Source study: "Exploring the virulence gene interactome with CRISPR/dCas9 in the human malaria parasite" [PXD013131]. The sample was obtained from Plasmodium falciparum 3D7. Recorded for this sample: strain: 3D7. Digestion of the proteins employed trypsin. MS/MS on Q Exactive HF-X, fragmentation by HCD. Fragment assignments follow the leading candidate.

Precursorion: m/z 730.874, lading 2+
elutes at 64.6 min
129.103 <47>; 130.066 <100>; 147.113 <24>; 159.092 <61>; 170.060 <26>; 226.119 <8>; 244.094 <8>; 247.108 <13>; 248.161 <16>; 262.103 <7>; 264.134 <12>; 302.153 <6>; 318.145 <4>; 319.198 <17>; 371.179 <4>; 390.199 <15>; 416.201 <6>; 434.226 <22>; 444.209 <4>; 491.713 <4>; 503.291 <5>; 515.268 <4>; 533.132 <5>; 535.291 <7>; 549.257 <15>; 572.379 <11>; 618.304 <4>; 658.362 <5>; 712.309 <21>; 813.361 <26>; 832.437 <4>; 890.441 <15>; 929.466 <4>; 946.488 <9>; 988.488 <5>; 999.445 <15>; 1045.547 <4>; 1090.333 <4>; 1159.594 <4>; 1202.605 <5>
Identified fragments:
y2 +QD 262.103
y3 +K 390.199
y4 +L 503.291
y5 +D 618.304
y7 +TL 832.437
y8 +N 946.488
y9 +V 1045.547
y10 +N 1159.594
b3 +MGI 302.153
b4 +N 416.201
b5 +V 515.268
y2-H2O 244.094
y8-NH3 929.466
Peptide call: MGINVNTLDLKQD
How sure: 0.90
Modified residues: none
Formula: C61H105N17O22S
Share of listed intensity explained: 14%
Bond coverage: 8 of 12
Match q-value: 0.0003
Protein: Proteasome subunit beta (PF3D7_0518300, A0A5K1K7U1)
Taxon: Plasmodium falciparum
Measured neutral mass: 1459.733 Da